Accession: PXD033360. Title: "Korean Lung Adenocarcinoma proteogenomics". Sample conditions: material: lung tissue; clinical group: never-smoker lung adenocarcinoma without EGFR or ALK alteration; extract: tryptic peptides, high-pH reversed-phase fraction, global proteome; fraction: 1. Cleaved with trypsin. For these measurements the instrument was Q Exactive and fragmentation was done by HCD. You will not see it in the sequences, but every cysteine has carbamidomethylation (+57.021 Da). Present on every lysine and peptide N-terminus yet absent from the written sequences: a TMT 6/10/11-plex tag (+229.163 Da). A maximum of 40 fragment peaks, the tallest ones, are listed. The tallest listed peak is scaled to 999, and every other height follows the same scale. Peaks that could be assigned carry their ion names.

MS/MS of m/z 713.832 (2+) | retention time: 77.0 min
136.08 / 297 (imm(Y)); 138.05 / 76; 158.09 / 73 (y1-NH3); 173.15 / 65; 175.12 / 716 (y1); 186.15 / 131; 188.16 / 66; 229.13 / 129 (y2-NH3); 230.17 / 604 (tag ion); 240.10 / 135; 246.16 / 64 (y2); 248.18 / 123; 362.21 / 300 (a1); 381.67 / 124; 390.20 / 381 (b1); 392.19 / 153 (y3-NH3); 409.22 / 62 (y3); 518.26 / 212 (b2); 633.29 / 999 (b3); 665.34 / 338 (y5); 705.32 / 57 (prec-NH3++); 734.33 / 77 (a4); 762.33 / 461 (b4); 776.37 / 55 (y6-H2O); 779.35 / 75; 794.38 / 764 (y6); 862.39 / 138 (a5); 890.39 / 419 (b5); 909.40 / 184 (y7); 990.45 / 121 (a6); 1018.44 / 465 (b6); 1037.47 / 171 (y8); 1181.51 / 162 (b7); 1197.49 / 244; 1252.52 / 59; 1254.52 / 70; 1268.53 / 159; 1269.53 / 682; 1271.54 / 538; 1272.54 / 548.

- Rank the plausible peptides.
  CQDEQQYAR
ID confidence: firm

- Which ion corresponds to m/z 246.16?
  m/z 246.16 corresponds to y2, i.e. the last 2 residues (AR), charge 1+.

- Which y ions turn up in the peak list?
  y1, y2, y3, y5, y6, y7 and y8.

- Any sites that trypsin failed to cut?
  No site was missed.